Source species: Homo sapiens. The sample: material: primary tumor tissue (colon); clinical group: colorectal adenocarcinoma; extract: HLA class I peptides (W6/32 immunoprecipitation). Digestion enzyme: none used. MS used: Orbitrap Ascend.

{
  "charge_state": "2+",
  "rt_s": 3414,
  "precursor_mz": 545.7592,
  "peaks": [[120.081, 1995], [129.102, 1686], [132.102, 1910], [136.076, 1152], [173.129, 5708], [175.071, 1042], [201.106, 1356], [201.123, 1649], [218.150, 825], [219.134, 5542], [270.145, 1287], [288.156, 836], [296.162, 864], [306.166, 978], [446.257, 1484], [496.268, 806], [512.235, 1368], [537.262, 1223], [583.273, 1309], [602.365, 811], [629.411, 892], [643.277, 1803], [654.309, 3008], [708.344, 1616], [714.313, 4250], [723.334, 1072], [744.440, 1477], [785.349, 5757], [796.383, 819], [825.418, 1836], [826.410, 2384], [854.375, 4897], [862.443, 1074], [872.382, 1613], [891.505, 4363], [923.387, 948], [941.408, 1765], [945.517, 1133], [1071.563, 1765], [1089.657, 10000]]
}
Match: MPPTSEAASSL - 0.99
Chemical formula: C45H75N11O18S | Theoretical neutral mass: 1089.5012 Da | Explained intensity: 42% | Backbone bonds with an ion: 5 of 10 | Observed mass: 1089.504 Da | Order not fixed by the main ion series: M1-E6
Labelled peaks:
132.102 y1
201.106 a2
201.123 y2-H2O
219.134 y2
288.156 y3-H2O
296.162 int. PPT
306.166 y3
512.235 int. PPTSE
583.273 int. PPTSEA
643.277 b6
714.313 b7
785.349 b8
854.375 b9-H2O
872.382 b9
941.408 b10-H2O
Probably mixed in: SIFDGRVVAK (2+, m/z 546.32): y2 218.150, y6 629.411, y7 744.440, y8 891.505, b9 945.517